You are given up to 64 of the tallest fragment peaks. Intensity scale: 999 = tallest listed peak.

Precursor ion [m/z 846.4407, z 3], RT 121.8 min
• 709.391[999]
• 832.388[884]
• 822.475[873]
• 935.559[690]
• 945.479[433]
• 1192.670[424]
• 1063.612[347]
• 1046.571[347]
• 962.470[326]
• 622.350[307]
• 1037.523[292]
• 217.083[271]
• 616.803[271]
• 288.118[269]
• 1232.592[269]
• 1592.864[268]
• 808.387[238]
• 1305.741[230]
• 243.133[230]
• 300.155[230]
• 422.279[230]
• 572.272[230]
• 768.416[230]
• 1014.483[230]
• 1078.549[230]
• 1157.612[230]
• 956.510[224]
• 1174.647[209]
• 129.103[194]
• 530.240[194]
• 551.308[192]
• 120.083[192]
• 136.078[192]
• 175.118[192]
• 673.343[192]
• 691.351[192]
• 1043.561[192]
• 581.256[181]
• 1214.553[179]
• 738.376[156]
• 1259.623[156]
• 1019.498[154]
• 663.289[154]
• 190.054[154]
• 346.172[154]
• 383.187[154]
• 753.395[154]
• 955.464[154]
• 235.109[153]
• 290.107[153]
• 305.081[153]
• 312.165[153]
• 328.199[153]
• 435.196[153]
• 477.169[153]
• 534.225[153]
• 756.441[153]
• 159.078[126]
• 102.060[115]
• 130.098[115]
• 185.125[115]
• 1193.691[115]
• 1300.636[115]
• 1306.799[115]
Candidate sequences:
#1 [Acetyl]-M[Oxidation]DATKNLISEALEQLLSAEFKK (confidence 0.99)
Mods: acetylation on the N-terminus and oxidation on M1
Precursor error: -3.6 ppm
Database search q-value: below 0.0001
Protein: Caspase b-like (LOC122135952, A0A9Q9VXT4)
Order taken from the database: A3-T4, K5-L7, S9-A11, A18-E19, F20-K22
Ions assigned:
• 709.391[999] [y6]
• 832.388[884] [b7]
• 822.475[873] [y7]
• 935.559[690] [y8]
• 945.479[433] [b8]
• 1192.670[424] [y10]
• 1063.612[347] [y9]
• 1046.571[347] [none]
• 962.470[326] [none]
• 622.350[307] [y5]
• 1037.523[292] [none]
• 217.083[271] [int SE]
• 616.803[271] [b11++]
• 288.118[269] [none]
• 1232.592[269] [b11]
• 1592.864[268] [y14]
• 808.387[238] [none]
• 1305.741[230] [y11]
• 243.133[230] [int LE]
• 300.155[230] [none]
• 422.279[230] [y3]
• 572.272[230] [b10-H2O++]
• 768.416[230] [none]
• 1014.483[230] [b9-H2O]
• 1078.549[230] [none]
• 1157.612[230] [none]
• 956.510[224] [none]
• 1174.647[209] [y21++]
• 129.103[194] [y1-H2O]
• 530.240[194] [none]
• 551.308[192] [none]
• 120.083[192] [F immonium]
• 136.078[192] [none]
• 175.118[192] [none]
• 673.343[192] [b12++]
• 691.351[192] [none]
• 1043.561[192] [none]
• 581.256[181] [none]
• 1214.553[179] [none]
• 738.376[156] [none]
• 1259.623[156] [none]
• 1019.498[154] [none]
• 663.289[154] [none]
• 190.054[154] [b1]
• 346.172[154] [none]
• 383.187[154] [none]
• 753.395[154] [none]
• 955.464[154] [none]
• 235.109[153] [none]
• 290.107[153] [none]
• 305.081[153] [b2]
• 312.165[153] [none]
• 328.199[153] [none]
• 435.196[153] [none]
• 477.169[153] [b4]
• 534.225[153] [none]
• 756.441[153] [none]
• 159.078[126] [int SA]
• 102.060[115] [none]
• 130.098[115] [none]
• 185.125[115] [none]
• 1193.691[115] [none]
• 1300.636[115] [none]
• 1306.799[115] [none]

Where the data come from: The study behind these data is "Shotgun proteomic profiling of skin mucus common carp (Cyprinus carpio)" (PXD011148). This sample is of Cyprinus carpio origin. Sample details: material: skin mucus; treatment: Ichthyophthirius multifiliis exposure by cohabitation; time: 9 days post-exposure; group: exposed 9 days. Digestion was done with trypsin. Measurements were performed with TripleTOF 5600 as the instrument.